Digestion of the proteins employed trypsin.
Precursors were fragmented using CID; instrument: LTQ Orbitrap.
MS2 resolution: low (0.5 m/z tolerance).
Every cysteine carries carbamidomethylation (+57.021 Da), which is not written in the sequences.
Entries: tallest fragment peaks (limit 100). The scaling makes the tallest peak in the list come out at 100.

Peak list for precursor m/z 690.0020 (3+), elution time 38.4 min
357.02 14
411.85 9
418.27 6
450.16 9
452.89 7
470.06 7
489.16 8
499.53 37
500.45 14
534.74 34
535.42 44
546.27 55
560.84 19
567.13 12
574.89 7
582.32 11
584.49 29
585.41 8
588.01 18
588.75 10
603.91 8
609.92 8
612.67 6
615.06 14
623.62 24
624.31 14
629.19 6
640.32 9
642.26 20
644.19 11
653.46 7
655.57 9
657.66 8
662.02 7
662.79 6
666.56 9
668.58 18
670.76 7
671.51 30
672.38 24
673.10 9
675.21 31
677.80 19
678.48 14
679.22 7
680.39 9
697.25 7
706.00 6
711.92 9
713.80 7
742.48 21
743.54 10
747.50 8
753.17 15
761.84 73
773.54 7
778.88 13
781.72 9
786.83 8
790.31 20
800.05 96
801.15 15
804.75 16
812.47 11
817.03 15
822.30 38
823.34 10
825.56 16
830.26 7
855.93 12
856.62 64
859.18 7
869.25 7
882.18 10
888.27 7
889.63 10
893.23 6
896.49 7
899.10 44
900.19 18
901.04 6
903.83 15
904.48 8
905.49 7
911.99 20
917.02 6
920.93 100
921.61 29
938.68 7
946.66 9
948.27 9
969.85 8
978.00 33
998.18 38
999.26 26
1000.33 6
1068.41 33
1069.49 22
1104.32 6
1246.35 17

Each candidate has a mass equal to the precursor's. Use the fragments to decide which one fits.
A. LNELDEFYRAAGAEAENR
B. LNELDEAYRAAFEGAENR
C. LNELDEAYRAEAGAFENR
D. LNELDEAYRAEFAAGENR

B = LNELDEAYRAAFEGAENR.

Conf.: 99%
Ions assigned: 418.27 is y3 | 489.16 is y4 | 546.27 is y5 | 675.21 is y6 | 822.30 is y7 | 411.85 is y7(2+) | 893.23 is y8 | 560.84 is y10(2+) | 642.26 is y11(2+) | 677.80 is y12(2+) | 742.48 is y13(2+) | 800.05 is y14(2+) | 856.62 is y15(2+) | 920.93 is y16(2+) | 978.00 is y17(2+) | 357.02 is b3 | 470.06 is b4 | 948.27 is b8 | 1104.32 is b9 | 1246.35 is b11 | 623.62 is b11(2+) | 761.84 is b13(2+) | 790.31 is b14(2+) | 567.13 is b5-18 | 817.03 is b15-18(2+) | 823.34 is y7 13C